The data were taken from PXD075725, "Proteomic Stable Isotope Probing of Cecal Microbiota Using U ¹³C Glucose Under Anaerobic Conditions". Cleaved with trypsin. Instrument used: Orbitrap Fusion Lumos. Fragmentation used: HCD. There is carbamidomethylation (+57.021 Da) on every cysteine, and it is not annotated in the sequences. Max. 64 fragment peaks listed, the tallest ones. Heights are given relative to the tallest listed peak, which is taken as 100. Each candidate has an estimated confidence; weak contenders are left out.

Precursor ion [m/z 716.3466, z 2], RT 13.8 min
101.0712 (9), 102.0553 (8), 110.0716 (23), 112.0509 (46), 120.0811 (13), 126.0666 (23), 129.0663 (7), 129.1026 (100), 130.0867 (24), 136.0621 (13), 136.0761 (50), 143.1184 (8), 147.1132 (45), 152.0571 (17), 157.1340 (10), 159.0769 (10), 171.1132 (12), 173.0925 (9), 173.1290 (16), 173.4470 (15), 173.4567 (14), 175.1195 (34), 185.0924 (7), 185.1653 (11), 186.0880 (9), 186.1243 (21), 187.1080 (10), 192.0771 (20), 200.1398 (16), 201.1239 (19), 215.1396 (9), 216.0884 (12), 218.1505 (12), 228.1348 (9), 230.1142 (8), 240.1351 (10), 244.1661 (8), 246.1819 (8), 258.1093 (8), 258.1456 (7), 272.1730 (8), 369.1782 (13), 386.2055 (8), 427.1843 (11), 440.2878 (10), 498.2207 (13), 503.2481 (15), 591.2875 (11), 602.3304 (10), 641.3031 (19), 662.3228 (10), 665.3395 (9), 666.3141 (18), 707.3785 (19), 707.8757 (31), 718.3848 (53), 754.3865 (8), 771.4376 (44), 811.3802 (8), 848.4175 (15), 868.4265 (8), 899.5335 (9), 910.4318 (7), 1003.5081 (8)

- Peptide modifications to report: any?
  No, nothing to report.

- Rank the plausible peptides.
  #1 LGETYNIGGHNEK - 0.99

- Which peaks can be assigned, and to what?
  - 102.0553: imm. E
- 110.0716: imm. H
- 129.1026: y_1-H2O
- 130.0867: y_1-NH3
- 136.0761: imm. Y
- 143.1184: a_2
- 147.1132: y_1
- 171.1132: b_2
- 228.1348: int. IGG
- 258.1456: y_2-H2O
- 641.3031: y_6
- 754.3865: y_7
- 848.4175: b_8
- 868.4265: y_8

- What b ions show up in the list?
  b2 and b8.

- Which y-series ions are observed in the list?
  y1, y6, y7 and y8.